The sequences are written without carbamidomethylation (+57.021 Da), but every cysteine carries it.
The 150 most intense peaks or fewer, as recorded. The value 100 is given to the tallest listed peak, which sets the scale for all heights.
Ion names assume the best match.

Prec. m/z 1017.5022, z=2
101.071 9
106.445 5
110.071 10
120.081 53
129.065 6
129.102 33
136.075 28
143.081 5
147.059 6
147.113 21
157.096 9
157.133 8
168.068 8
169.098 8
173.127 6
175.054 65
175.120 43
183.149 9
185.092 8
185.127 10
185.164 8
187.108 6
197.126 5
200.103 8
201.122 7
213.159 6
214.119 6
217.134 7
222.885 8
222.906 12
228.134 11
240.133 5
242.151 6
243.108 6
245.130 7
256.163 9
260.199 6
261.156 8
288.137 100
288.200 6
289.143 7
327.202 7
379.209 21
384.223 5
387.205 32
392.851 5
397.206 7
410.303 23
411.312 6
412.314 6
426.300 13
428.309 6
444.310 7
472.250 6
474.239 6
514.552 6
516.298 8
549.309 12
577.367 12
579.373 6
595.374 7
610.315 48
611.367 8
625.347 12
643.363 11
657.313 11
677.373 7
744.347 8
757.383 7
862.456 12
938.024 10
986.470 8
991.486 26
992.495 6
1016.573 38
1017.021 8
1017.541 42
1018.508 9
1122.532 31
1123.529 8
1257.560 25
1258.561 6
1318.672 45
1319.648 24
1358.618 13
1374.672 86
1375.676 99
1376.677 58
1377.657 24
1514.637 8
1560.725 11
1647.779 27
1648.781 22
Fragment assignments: 175.12 [y1], 379.21 [y3], 549.31 [y5], 677.37 [y6], 862.46 [y8], 991.49 [y9], 1122.53 [y10], 1318.67 [y12], 1375.68 [y13], 1647.78 [y16], 175.05 [b1], 288.14 [b2], 387.21 [b3], 474.24 [b4], 147.06 [a1], 169.10 [int VS-H2O], 185.16 [int LV-CO], 187.11 [int VS], 200.10 [int AQ], 213.16 [int LV], 228.13 [int GLG], 243.11 [int GQG], 101.07 [imm(Q)], 120.08 [imm(F)], 289.14 [b2 isotope], 992.50 [y9 isotope], 1123.53 [y10 isotope], 1376.68 [y13 isotope], 1648.78 [y16 isotope]
Candidate sequences:
- (+43.01)-MLVSGQGPVMENAQGLGFR (prob. 99%)
Mods: carbamylation on the N-terminus
Monoisotopic mass: 2032.9823 Da
Explained intensity: 48%
Cleavages seen: 13 of 18
Protein: Haloacid dehalogenase-like hydrolase domain-containing 5 (HDHD5, Q9BXW7)
Protein positions: 134-152
Organism: Homo sapiens
Neutral mass: 2032.990 Da

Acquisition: Organism of origin: Homo sapiens. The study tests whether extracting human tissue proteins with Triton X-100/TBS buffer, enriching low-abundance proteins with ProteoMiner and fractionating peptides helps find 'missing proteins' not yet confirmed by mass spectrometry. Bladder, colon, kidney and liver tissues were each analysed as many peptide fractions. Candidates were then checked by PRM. Experimental condition: material: liver tissue; method: LC-MS/MS, Q Exactive HF. Enzyme used for proteolysis: trypsin. Fragmentation | HCD.